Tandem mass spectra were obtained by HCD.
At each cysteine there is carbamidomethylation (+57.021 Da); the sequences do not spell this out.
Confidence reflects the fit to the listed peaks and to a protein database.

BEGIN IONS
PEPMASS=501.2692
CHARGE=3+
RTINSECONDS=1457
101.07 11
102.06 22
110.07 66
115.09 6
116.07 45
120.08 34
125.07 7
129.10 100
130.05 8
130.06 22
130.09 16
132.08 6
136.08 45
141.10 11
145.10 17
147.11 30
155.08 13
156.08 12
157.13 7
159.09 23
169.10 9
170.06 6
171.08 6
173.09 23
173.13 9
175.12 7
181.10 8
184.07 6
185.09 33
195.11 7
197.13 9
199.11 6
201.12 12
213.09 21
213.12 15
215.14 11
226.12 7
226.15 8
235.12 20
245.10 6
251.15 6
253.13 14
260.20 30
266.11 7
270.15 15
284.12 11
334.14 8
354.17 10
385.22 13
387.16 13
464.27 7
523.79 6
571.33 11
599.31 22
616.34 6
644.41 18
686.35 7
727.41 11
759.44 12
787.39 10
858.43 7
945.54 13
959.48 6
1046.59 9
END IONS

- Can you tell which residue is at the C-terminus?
  That is lysine (K).

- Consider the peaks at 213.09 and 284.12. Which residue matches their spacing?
  Observed 71.03, residue mass 71.04, matched to alanine (A).

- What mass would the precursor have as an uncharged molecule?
  1500.786 Da [(m/z − 1.00728) × 3].

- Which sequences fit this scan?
    DPATATSVDLRDIK [0.99]

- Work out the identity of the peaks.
  129.10 (y1-H2O); 130.09 (y1-NH3); 147.11 (y1); 185.09 (a2); 213.09 (b2); 260.20 (y2); 266.11 (b3-H2O); 270.15 (internal PAT); 284.12 (b3); 385.22 (internal DLR); 464.27 (y8-H2O++); 523.79 (y9++); 644.41 (y5); 759.44 (y6); 945.54 (y8); 1046.59 (y9)

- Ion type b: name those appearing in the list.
  b2 and b3.